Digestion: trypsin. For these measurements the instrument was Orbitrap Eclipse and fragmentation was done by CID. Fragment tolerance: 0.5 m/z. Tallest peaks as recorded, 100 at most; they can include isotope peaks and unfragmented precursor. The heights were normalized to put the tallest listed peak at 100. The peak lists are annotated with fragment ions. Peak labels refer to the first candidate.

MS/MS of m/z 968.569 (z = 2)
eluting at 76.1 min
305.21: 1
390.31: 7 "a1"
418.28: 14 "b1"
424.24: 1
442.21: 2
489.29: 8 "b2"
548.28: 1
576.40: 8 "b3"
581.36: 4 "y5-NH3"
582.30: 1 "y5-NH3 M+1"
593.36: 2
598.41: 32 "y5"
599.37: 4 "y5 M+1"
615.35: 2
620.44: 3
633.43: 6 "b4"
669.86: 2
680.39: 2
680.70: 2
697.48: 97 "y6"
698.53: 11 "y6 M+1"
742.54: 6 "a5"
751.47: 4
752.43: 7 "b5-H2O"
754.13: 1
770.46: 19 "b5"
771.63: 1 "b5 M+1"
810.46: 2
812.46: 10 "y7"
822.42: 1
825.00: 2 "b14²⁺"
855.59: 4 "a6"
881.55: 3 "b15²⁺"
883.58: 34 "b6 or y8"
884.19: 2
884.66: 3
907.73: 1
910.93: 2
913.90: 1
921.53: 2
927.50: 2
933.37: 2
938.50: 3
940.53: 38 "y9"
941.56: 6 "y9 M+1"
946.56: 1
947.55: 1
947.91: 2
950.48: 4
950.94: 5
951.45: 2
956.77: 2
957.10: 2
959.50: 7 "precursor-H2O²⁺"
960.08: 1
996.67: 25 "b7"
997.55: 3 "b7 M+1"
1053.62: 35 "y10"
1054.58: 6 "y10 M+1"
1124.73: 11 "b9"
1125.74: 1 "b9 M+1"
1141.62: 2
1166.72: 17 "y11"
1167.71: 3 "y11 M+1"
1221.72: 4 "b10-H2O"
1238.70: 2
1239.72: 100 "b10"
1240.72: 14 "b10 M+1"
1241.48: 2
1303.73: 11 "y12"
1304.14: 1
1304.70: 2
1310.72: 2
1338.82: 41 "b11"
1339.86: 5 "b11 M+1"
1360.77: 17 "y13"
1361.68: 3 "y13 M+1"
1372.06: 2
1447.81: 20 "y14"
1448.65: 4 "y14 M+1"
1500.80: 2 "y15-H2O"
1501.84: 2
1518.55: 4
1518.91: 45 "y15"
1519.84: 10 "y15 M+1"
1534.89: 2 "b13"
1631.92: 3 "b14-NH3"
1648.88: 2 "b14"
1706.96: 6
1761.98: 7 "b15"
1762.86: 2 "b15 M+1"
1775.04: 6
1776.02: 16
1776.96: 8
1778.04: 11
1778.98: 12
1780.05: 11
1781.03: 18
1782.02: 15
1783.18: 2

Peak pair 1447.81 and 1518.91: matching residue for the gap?
Spacing 71.10 -> alanine (A), residue mass 71.04.

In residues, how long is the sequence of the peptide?
A total of 16 residues.

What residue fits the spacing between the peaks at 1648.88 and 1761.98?
Delta = 113.10; match: leucine or isoleucine (L/I) (residue mass 113.08).

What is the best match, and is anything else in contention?
[TMTpro]-IASGHLLGADVPVNLR
Reliability: very high